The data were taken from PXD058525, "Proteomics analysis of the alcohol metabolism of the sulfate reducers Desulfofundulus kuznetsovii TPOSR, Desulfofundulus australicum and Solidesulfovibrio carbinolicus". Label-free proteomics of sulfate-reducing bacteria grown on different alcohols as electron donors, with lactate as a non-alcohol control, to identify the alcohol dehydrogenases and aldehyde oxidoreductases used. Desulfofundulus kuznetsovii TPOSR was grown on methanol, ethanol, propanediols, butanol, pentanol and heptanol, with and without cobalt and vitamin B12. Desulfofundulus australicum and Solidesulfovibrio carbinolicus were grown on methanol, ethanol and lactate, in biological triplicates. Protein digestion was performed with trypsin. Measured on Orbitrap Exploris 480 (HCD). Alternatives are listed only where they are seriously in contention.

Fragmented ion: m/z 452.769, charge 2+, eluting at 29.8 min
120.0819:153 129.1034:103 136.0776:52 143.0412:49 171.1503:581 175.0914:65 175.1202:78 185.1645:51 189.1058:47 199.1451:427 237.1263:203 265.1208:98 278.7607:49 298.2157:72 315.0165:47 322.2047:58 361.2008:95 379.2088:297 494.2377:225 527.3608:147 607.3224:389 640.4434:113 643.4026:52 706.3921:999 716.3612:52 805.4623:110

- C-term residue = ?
  Residue: arginine (R).

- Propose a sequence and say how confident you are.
  VVVLDFGR 99%

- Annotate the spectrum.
  120.0819  immonium F
171.1503  a2
175.1202  y1
199.1451  b2
298.2157  b3
361.2008  y3-H2O
379.2088  y3
494.2377  y4
607.3224  y5
706.3921  y6
805.4623  y7